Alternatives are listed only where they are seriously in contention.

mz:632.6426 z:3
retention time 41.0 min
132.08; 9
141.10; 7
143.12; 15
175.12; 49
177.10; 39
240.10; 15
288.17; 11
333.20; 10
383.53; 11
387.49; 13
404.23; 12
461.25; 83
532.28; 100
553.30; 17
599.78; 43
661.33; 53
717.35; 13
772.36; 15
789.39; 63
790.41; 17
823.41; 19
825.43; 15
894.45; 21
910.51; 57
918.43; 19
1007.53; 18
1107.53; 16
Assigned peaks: 175.12 (y1), 404.23 (y4), 461.25 (y5), 532.28 (y6), 661.33 (y7), 789.39 (y8), 918.43 (y9), 333.20 (b2), 790.41 (b6), 1107.53 (b9), 772.36 (y8-NH3), 177.10 (a1)
Sequence: (cam)-FKTDLQSTEQEAGGTAR, 0.55; else FK(cam)TDLQSTEQEAGGTAR, 0.10
Precursor neutral mass: 1894.906 Da

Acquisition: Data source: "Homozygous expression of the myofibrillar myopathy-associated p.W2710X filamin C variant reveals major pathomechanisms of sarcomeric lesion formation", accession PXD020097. The sample is from Mus musculus. Conditions of this sample: material: soleus muscle fiber sarcoplasm, laser-microdissected; extract: tryptic digest. Proteins were digested with trypsin. Spectra from Q Exactive.